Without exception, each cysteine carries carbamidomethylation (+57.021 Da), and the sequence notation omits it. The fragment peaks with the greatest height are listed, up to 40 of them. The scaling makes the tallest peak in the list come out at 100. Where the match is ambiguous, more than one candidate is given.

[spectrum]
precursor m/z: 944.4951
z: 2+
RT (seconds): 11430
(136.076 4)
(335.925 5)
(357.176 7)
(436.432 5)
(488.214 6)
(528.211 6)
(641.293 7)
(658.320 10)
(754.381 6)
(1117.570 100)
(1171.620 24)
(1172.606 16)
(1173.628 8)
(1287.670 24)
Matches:
  IENMLGIPQLSTGDMLR | highly likely, 90%
Modifications: none | Formula: C80H138N22O26S2 | Matched intensity: 71% | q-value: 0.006 | Measured neutral mass: 1886.976 Da | Order taken from the database: I1-N3, P8-R17
Peak annotations: y10 (1117.570); y12 (1287.670); b6 (658.320); b3 (357.176); b6-NH3 (641.293); b7-NH3 (754.381); b4 (488.214)

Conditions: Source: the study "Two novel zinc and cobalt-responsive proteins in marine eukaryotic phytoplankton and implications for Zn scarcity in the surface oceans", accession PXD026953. The digest was prepared with trypsin. The experiment used Q Exactive as its mass spectrometer.